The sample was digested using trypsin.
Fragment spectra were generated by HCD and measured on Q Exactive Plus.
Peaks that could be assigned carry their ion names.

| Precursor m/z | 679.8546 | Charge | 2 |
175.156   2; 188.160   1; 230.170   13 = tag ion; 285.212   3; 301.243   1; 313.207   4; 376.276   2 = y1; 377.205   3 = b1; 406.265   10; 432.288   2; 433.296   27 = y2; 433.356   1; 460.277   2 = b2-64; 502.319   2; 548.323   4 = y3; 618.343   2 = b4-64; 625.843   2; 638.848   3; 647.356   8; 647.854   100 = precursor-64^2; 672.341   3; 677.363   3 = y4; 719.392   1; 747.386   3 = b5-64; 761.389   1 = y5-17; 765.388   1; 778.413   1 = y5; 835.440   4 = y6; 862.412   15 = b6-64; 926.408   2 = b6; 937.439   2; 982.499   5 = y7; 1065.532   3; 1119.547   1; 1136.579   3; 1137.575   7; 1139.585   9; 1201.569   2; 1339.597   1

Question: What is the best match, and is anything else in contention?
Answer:
1) (+229.16)-M(+15.99)FGTEN(+0.98)GK(+229.16) 99%